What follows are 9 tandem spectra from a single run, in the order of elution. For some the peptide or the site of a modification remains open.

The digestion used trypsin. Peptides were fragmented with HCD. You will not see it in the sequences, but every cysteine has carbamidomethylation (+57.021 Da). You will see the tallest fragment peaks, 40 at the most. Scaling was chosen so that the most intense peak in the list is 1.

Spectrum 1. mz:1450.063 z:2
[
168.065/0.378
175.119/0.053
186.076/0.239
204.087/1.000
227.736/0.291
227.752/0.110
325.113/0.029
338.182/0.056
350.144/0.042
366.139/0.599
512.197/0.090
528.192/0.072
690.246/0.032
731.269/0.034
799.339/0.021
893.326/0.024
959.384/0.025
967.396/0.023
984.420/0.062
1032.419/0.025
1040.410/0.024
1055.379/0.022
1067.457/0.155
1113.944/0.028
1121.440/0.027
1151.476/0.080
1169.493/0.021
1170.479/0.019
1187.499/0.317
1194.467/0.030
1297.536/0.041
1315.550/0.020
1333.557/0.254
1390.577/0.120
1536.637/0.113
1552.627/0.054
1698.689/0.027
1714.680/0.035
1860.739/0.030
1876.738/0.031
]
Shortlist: {"NASNMEYR, glycosylated (about 1915 Da of glycan, composition uncertain)": "fairly high, 90%"}
Observed mass: 2898.111 Da
What each peak is: 204.087 (oxonium HexNAc), 366.139 (oxonium HexHexNAc), 168.065 (oxonium HexNAc-2H2O), 1187.499 (Y1+), 1333.557 (Y1+Fuc+), 186.076 (oxonium HexNAc-H2O), 1390.577 (Y2+), 1536.637 (Y2+Fuc+), 512.197 (oxonium HexHexNAcFuc), 528.192 (oxonium Hex2HexNAc), 984.420 (Y0+), 338.182 (y2+), 1552.627 (Y3+), 175.119 (y1+), 1714.680 (Y4+), 1876.738 (Y5+), 799.339 (y6+)

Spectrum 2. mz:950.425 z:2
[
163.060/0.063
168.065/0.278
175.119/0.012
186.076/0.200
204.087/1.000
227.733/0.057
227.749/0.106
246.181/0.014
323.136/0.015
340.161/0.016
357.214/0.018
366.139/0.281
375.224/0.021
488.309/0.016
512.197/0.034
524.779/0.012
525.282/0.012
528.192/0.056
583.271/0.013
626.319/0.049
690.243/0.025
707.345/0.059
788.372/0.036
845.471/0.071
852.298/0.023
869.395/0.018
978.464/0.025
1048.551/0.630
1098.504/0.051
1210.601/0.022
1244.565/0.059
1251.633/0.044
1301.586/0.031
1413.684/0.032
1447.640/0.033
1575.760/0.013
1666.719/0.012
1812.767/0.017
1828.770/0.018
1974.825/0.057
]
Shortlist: {"ANATIEVK carrying about 1054 Da of N-glycan of unsettled composition": "fairly high, 90%"}
Observed mass: 1898.835 Da
What each peak is: 204.087 (oxonium HexNAc), 1048.551 (Y1+), 366.139 (oxonium HexHexNAc), 168.065 (oxonium HexNAc-2H2O), 186.076 (oxonium HexNAc-H2O), 845.471 (Y0+), 707.345 (Y3++), 528.192 (oxonium Hex2HexNAc), 626.319 (Y2++), 1251.633 (Y2+), 788.372 (Y4++), 1413.684 (Y3+), 375.224 (y3+), 357.214 (y3-H2O+), 869.395 (Y5++), 340.161 (b4-H2O+), 488.309 (y4+), 246.181 (y2+), 1575.760 (Y4+), 583.271 (b6-NH3+), 525.282 (Y1++ 13C), 524.779 (Y1++)

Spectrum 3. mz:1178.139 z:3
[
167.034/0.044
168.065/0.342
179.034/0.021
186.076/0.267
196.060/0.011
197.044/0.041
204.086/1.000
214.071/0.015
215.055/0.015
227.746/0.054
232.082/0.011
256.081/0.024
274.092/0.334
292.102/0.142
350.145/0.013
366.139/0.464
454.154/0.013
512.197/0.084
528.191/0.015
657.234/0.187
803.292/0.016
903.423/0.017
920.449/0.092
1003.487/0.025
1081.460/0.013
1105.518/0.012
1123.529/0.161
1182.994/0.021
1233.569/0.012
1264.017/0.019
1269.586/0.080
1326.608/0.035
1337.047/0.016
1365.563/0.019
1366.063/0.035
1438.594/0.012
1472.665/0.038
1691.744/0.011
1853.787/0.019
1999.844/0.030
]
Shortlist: no peptide assigned
Observed mass: 3531.395 Da

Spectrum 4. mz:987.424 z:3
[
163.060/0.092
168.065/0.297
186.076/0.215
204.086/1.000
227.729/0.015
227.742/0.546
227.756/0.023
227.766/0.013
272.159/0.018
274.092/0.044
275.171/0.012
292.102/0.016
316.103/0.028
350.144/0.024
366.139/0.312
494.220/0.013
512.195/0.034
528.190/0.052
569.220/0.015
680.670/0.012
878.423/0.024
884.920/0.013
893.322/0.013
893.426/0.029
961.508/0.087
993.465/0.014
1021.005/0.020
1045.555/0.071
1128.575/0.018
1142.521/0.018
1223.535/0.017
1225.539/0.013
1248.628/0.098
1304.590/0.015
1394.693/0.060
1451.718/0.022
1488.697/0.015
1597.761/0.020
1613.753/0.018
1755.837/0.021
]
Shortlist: no reliable match
Observed mass: 2959.250 Da

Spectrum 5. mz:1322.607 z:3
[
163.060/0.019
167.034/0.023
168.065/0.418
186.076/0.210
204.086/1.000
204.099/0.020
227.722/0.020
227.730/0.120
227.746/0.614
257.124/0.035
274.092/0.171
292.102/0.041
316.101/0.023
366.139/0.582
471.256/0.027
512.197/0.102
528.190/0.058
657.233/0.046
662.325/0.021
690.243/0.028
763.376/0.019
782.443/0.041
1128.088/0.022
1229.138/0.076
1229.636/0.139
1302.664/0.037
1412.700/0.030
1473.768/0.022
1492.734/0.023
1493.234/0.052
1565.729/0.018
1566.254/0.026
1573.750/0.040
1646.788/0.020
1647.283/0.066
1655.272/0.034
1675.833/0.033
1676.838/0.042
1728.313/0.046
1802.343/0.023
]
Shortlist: {"ITQQPLTPASQVNLTCQVQK carrying about 1712 Da of N-glycan of unsettled composition": "fairly high, 90%"}
Observed mass: 3964.799 Da
What each peak is: 204.086 (oxonium HexNAc), 366.139 (oxonium HexHexNAc), 168.065 (oxonium HexNAc-2H2O), 186.076 (oxonium HexNAc-H2O), 1229.636 (Y1++ 13C), 512.197 (oxonium HexHexNAcFuc), 1229.138 (Y1++), 528.190 (oxonium Hex2HexNAc), 1493.234 (Y4++ 13C), 782.443 (b7+), 1573.750 (Y5++), 257.124 (QQ internal), 471.256 (b4+), 1492.734 (Y4++), 662.325 (y5+), 763.376 (y6+)

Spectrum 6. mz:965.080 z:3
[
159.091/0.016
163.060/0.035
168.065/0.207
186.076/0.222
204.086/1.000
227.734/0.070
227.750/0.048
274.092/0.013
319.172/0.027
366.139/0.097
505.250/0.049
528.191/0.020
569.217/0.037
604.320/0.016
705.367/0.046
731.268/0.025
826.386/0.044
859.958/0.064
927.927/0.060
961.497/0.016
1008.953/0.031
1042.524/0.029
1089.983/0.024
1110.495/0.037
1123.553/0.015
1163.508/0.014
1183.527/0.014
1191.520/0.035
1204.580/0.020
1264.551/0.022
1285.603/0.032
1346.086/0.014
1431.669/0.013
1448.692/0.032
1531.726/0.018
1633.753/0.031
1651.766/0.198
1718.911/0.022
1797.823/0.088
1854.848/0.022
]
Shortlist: {"ETWNN[Glycan:HexNAc4Hex3Fuc1]VTVWGSR": "fairly high, 90%"}
Explained intensity: 78%
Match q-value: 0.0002
Observed mass: 2892.218 Da
What each peak is: 204.086 (oxonium HexNAc), 186.076 (oxonium HexNAc-H2O), 168.065 (oxonium HexNAc-2H2O), 1651.766 (Y1+), 366.139 (oxonium HexHexNAc), 1797.823 (Y1+Fuc+), 927.927 (Y2++), 505.250 (y4+), 705.367 (y6+), 826.386 (Y1++), 1448.692 (Y0+), 1008.953 (Y3++), 319.172 (y3+), 1089.983 (Y4++), 1854.848 (Y2+), 528.191 (oxonium Hex2HexNAc), 604.320 (y5+), 159.091 (imm W)

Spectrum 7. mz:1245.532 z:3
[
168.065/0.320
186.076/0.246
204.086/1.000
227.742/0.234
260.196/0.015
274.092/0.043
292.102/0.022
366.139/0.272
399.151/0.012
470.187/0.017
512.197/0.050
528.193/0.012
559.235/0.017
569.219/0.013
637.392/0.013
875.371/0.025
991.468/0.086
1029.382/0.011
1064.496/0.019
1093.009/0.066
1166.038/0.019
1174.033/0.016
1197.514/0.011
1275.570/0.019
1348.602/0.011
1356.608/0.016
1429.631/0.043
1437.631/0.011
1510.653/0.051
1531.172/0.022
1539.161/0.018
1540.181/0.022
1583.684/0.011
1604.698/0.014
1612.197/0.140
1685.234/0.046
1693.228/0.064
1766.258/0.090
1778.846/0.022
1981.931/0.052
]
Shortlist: {"WSCDHTQNITYLLK, glycosylated (about 1956 Da of glycan, composition uncertain)": "fairly high, 90%"}
Observed mass: 3733.574 Da
What each peak is: 204.086 (oxonium HexNAc), 168.065 (oxonium HexNAc-2H2O), 366.139 (oxonium HexHexNAc), 186.076 (oxonium HexNAc-H2O), 991.468 (Y1++), 1093.009 (Y2++), 1981.931 (Y1+), 512.197 (oxonium HexHexNAcFuc), 1778.846 (Y0+), 1166.038 (Y2+Fuc++), 1064.496 (Y1+Fuc++), 1174.033 (Y3++), 260.196 (y2+), 637.392 (y5+), 528.193 (oxonium Hex2HexNAc), 1029.382 (b8+)

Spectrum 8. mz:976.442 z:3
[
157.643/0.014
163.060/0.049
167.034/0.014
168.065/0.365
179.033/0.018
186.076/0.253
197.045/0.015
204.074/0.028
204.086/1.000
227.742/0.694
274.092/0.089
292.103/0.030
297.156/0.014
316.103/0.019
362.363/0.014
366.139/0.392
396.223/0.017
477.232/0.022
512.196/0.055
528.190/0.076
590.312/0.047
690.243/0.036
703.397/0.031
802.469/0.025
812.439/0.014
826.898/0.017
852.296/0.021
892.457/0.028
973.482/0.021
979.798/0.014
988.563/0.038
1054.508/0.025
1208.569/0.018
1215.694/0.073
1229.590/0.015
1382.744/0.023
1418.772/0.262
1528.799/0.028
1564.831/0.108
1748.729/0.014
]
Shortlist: {"NLSVVILGASDK plus an N-glycan near 1712 Da; its composition is open": "fairly high, 90%"}
Observed mass: 2926.304 Da
What each peak is: 204.086 (oxonium HexNAc), 366.139 (oxonium HexHexNAc), 168.065 (oxonium HexNAc-2H2O), 1418.772 (Y1+), 186.076 (oxonium HexNAc-H2O), 1564.831 (Y1+Fuc+), 528.190 (oxonium Hex2HexNAc), 1215.694 (Y0+), 512.196 (oxonium HexHexNAcFuc), 590.312 (y6+), 988.563 (y10+), 703.397 (y7+), 892.457 (Y3++), 1054.508 (Y5++), 802.469 (y8+), 477.232 (y5+), 973.482 (Y4++), 396.223 (b4-H2O+), 297.156 (b3-H2O+)

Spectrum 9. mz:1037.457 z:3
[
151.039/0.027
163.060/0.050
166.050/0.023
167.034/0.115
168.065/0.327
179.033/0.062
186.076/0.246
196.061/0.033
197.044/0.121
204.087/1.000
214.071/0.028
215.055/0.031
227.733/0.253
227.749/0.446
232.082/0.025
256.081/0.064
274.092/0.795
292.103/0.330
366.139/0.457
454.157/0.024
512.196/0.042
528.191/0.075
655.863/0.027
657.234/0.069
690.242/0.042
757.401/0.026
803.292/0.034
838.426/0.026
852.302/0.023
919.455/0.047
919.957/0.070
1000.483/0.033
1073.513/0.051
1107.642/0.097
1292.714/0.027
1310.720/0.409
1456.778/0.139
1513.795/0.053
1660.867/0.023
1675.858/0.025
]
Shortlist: no peptide assigned
Observed mass: 3109.349 Da